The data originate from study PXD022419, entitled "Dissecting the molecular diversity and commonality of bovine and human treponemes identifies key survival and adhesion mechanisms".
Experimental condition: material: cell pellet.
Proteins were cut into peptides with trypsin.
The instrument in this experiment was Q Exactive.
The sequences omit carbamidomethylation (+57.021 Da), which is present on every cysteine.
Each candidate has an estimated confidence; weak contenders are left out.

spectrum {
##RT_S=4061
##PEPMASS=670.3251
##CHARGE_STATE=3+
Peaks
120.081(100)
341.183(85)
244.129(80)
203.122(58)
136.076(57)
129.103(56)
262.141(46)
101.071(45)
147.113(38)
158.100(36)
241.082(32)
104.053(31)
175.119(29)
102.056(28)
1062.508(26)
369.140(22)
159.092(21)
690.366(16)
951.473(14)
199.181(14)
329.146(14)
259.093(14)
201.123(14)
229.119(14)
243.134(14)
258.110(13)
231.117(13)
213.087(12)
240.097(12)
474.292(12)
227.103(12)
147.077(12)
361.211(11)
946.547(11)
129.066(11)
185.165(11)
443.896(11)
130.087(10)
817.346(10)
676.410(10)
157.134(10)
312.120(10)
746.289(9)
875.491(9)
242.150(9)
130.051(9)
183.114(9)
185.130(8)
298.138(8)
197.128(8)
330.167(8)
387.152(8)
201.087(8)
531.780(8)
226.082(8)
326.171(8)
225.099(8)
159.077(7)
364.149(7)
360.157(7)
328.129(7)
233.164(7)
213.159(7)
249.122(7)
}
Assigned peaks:
mz,ion
147.113,y1
262.141,y2
361.211,y3
474.292,y4
690.366,y6
951.473,y8
231.117,b2
360.157,b3
746.289,b6
817.346,b7
129.103,y1-H2O
130.087,y1-NH3
244.129,y2-H2O
1062.508,y9-NH3
203.122,a2
329.146,int QEA
330.167,int TDL
364.149,int FTD
369.140,int EEQ-H2O
387.152,int EEQ
101.071,imm(Q)
102.056,imm(E)
104.053,imm(M)
120.081,imm(F)
Best candidate: MVEEQEALQNFTDLVDK
Conf.: almost certain, 99%
Chemical formula: C86H137N21O32S
Theoretical neutral mass: 2007.9459 Da
Bond coverage: 10 of 16
Protein: Methyl-accepting transducer domain-containing protein (HMPREF9195_00142, A0AA87NV31)
Residues: 1-17
Residues the ladder does not order: M1-V2, E4-E6, L8-Q9, N10-F11, T12-D13